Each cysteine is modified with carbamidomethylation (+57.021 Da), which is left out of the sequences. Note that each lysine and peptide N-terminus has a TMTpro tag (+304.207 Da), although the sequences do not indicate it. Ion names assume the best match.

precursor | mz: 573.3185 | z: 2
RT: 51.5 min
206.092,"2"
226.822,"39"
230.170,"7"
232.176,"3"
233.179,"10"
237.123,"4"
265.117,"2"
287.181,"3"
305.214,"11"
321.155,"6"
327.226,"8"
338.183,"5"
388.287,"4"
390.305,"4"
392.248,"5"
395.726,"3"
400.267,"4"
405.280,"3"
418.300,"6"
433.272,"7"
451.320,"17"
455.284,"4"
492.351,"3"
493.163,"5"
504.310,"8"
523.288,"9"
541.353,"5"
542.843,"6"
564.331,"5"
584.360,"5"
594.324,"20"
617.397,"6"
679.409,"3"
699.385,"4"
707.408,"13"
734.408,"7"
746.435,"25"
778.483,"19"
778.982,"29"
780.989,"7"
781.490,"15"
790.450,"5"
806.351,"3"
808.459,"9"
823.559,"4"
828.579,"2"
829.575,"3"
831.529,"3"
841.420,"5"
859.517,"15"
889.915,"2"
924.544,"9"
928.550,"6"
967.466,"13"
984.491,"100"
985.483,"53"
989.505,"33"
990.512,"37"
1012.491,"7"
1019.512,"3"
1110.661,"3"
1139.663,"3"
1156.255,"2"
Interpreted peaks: 338.183 -> y2, 392.248 -> b1, 523.288 -> b2, 594.324 -> b3, 707.408 -> b4, 808.459 -> b5, 321.155 -> y2-NH3, 790.450 -> b5-H2O, 305.214 -> intact tag
Putative peptide: SMALTYR [probable, 90%]
PTMs: only the fixed ones
Mass error: -0.9 ppm
Share of listed intensity explained: 12%
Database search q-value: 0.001
Taxon: Bdellovibrio bacteriovorus
Measured neutral mass: 1144.622 Da
Order not shown by the fragments: Y6-R7

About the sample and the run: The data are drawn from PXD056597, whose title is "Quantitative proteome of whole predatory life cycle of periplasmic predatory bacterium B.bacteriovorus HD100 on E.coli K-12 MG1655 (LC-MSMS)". The sample under study is from Bdellovibrio bacteriovorus HD100. Recorded for this sample: strain: HD100 and K-12 MG1655; material: cell pellet; genotype: wild type; medium: Ca/HEPES buffer. Protein cleavage by trypsin. Analysis was carried out on Orbitrap Fusion Lumos.